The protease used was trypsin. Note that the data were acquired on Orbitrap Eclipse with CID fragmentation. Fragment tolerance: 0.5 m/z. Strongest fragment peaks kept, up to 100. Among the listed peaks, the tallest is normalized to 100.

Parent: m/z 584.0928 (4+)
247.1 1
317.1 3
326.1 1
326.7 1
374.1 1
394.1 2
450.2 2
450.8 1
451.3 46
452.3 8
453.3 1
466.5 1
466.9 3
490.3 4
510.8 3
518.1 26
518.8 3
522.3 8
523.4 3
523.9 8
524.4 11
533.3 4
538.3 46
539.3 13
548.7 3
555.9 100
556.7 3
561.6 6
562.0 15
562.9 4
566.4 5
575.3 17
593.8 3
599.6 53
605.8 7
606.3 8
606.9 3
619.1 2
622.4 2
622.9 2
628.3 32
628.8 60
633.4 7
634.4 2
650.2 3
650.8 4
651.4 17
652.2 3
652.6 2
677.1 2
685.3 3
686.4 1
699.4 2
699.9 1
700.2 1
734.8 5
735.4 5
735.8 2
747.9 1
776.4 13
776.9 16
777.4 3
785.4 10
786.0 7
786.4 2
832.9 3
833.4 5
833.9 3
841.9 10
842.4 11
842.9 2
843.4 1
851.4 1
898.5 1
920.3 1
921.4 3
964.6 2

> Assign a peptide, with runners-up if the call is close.
(tmtpro)-VGGAIHDPQFAATLLSK(tmtpro)
Chance of being right: 0.98

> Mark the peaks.
- 538.3: y2
- 451.3: y1
- 518.1: b3
- 651.4: y3
- 776.4: b13-H2O 2+
- 539.3: y2 iso1
- 842.4: b14 2+
- 785.4: b13 2+
- 452.3: y1 iso1
- 606.3: y14 3+
- 490.3: a3

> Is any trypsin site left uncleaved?
The peptide contains none.

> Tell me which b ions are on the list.
b3, b13 and b14.

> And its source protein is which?
ABC transport protein BldKB (KY5_5222c, A0A291QEL2), residues 573 to 589.